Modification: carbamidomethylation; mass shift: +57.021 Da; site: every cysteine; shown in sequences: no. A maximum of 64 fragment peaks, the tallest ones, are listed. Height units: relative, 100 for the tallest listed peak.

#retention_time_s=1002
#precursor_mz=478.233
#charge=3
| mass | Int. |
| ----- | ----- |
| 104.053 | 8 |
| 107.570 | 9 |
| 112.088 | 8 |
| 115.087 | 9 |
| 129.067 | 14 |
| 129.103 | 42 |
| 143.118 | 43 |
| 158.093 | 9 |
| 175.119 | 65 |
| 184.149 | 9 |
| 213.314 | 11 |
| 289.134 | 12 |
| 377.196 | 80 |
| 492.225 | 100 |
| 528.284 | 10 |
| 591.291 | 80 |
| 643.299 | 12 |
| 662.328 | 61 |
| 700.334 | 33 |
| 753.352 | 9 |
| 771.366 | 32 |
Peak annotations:
175.119,y1 +R
377.196,y3 +AM
492.225,y4 +D
591.291,y5 +V
662.328,y6 +A
129.067,b2 +GA
528.284,b6
643.299,b7 +D
700.334,b8 +G
771.366,b9 +A
158.093,y1-NH3
289.134,y2-NH3
753.352,b9-H2O
104.053,immonium M
112.088,immonium R-NH3
Candidates: {"GAKEAADGAAVDAMR": 0.99}
Modifications: none | Explained intensity: 81% | Neutral mass: 1431.677 Da | Order not shown by the fragments: G1-A2, K3-A6, A13-M14

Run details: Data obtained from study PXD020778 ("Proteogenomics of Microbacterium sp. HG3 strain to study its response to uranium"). Organism(s): Microbacterium sp. The sample: strain: HG3. Peptides were produced with trypsin as the protease. The spectra were recorded on Q Exactive HF.